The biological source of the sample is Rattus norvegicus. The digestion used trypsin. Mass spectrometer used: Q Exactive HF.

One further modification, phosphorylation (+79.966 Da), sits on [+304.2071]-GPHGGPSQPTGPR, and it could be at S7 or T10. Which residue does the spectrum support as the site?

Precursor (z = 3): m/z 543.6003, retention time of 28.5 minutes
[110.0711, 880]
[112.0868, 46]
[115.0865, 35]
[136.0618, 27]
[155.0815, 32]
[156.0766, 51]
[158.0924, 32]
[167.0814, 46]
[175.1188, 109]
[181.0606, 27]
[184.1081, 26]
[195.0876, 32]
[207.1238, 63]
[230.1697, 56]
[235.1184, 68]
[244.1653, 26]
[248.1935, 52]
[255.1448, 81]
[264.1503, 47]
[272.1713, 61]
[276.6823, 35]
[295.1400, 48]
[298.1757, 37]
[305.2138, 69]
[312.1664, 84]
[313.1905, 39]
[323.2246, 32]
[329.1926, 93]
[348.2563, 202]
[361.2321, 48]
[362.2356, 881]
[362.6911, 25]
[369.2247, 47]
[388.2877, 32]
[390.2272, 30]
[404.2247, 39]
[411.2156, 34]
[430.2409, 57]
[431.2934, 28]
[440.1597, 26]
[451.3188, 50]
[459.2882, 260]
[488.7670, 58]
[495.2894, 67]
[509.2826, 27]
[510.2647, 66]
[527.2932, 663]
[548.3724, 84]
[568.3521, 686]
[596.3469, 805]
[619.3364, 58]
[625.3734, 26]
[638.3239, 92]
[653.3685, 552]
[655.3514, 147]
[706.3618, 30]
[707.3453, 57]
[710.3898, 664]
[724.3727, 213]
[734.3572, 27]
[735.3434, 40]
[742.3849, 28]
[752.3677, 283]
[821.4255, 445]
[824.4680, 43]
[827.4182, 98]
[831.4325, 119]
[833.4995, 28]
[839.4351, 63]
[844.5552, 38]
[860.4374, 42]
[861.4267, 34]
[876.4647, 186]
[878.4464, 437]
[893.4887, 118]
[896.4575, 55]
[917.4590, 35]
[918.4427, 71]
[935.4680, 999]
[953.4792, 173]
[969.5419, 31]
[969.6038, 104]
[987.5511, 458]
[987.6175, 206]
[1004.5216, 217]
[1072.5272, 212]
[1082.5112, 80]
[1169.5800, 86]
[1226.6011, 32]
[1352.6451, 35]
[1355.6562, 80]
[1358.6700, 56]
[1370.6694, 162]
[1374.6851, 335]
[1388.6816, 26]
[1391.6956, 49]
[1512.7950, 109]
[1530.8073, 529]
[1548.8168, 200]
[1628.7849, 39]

S7 accounts for y_4 at 430.2409, y_5 at 527.2932 and y_6 at 655.3514, which T10 cannot do. The site is S7, that is, [+304.2071]-GPHGGPS[+79.9663]QPTGPR.

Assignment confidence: 99%
Ion assignments: y_1 at 175.12, y_2 at 272.17, y_3 at 329.19, y_4 at 430.24, y_5 at 527.29, y_5(2+) at 264.15, y_6 at 655.35, b_1 at 362.24, b_2 at 459.29, b_3 at 596.35, b_4 at 653.37, b_5 at 710.39, b_6(2+) at 404.22, y_1-NH3 at 158.09, y_2-NH3 at 255.14, y_3-NH3 at 312.17, y_5-H2O at 509.28, y_5-NH3 at 510.26, y_6-NH3 at 638.32, y_7-H3PO4 at 724.37, y_7-H3PO4(2+) at 362.69, y_8-H3PO4 at 821.43, y_8-H3PO4(2+) at 411.22, y_9-H3PO4 at 878.45, y_10-H3PO4 at 935.47, y_11-H3PO4 at 1072.53, y_12-H3PO4 at 1169.58, b_7-H3PO4 at 876.46, b_8-H3PO4 at 1004.52, a_2 at 431.29, a_3 at 568.35, a_4 at 625.37, prec at 1628.78, int GP at 155.08, int HG at 195.09, int PH-CO at 207.12, int PH at 235.12, H immonium at 110.07, R-NH3 immonium at 112.09, whole tag at 305.21